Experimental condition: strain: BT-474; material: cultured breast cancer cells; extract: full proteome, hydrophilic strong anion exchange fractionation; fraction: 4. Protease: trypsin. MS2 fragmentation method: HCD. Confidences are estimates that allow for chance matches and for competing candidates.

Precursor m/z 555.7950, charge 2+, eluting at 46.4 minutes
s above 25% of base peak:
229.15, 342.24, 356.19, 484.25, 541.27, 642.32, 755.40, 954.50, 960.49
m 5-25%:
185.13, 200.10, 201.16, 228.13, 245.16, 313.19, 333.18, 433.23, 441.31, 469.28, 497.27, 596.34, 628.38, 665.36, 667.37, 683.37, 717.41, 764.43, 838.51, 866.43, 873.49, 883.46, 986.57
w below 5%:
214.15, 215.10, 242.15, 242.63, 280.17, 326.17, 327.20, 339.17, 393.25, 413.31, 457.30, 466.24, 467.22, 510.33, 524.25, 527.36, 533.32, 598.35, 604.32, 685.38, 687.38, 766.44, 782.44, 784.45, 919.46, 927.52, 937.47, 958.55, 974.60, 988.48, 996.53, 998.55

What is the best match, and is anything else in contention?
[Carbamyl]-IAQITGPPDR
Chance of being right: 0.99

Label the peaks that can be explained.
484.25: y4
541.27: y5
642.32: y6
755.40: y7
883.46: y8
954.50: y9
228.13: b2
356.19: b3
469.28: b4
466.24: y4-H2O
467.22: y4-NH3
524.25: y5-NH3
866.43: y8-NH3
433.23: y8-H2O++
937.47: y9-NH3
339.17: b3-NH3
200.10: AQ internal
214.15: QI-CO internal
242.15: QI internal
313.19: AQI internal

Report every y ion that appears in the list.
y4, y5, y6, y7, y8 and y9.

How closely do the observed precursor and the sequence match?
Computed m/z 555.7987, giving -6.7 ppm error.

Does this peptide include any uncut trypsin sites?
No missed cleavages.

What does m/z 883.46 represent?
m/z 883.46 corresponds to y8, i.e. the last 8 residues (QITGPPDR), charge 1+.